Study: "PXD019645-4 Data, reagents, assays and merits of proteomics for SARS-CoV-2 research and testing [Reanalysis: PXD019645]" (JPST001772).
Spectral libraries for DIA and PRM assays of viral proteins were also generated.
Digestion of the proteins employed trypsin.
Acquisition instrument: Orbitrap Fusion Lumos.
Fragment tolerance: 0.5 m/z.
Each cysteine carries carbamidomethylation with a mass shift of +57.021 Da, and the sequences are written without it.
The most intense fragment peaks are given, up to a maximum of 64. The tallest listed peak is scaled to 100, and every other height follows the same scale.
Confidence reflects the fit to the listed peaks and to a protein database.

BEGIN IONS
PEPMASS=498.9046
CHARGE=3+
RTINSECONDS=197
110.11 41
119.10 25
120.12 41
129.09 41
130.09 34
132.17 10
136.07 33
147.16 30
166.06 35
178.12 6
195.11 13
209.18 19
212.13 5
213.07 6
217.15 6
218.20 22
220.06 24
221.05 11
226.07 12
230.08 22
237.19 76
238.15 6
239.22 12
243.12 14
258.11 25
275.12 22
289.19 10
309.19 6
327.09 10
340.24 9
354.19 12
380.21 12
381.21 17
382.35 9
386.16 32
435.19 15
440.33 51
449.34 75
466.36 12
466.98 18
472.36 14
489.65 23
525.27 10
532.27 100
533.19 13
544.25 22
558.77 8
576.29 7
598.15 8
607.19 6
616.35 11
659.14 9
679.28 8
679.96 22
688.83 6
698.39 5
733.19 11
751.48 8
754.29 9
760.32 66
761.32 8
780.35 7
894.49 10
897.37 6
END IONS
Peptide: TQNQENTFPCKK, confident, 99%
PTMs: only the fixed ones | Molecular formula: C62H99N19O22S | Calculated mass: 1493.6933 Da | Precursor error: -0.9 ppm | Explained intensity: 32% | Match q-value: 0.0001 | Order taken from the database: T1-Q2
Peaks accounted for: imm. F = 120.12; y1-18 = 129.09; y1 = 147.16; b2-18 = 212.13; b2-17 = 213.07; y3^2 = 218.20; b2 = 230.08; y2-17 = 258.11; y2 = 275.12; b3-17 = 327.09; y5^2 = 340.24; y3 = 435.19; b4 = 472.36; y4 = 532.27; y4 iso1 = 533.19; y9^2 = 576.29; y5 = 679.28; b6-17 = 698.39; y6 = 780.35; y7 = 894.49